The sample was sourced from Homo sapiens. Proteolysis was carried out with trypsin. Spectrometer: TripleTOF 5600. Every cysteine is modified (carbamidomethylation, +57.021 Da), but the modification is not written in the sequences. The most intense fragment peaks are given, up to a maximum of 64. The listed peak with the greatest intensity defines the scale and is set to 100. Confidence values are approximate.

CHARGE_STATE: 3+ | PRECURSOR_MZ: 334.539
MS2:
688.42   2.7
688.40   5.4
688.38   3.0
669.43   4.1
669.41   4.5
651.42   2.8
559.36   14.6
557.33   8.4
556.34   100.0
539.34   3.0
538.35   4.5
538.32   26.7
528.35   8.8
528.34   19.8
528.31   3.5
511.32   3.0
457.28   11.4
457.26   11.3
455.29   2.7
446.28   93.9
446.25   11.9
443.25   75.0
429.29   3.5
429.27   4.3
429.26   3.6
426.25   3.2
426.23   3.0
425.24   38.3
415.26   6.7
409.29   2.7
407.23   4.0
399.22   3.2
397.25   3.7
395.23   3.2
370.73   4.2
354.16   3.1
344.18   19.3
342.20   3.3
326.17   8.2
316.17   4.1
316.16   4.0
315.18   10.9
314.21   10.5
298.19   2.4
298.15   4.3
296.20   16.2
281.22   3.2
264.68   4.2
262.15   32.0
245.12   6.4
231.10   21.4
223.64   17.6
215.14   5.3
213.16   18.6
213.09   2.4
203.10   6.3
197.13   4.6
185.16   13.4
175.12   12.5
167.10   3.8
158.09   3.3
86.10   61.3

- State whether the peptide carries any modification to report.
  No.

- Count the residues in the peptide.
  9 amino acid residues.

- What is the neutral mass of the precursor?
  1000.595 Da, which is the difference m/z − 1.00728 multiplied by 3.

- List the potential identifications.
  VLTEIIASR 0.99

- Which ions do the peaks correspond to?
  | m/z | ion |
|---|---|
| 175.12 | y1 |
| 262.15 | y2 |
| 167.10 | y3++ |
| 446.28 | y4 |
| 223.64 | y4++ |
| 559.36 | y5 |
| 688.40 | y6 |
| 395.23 | y7++ |
| 213.16 | b2 |
| 314.21 | b3 |
| 443.25 | b4 |
| 556.34 | b5 |
| 669.41 | b6 |
| 158.09 | y1-NH3 |
| 245.12 | y2-NH3 |
| 315.18 | y3-H2O |
| 316.16 | y3-NH3 |
| 296.20 | b3-H2O |
| 425.24 | b4-H2O |
| 538.32 | b5-H2O |
| 185.16 | a2 |
| 415.26 | a4 |
| 528.34 | a5 |
| 215.14 | int LT |
| 326.17 | int LTE-H2O |
| 344.18 | int LTE |
| 86.10 | immonium L/I |

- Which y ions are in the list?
  y1, y2, y3, y4, y5, y6 and y7.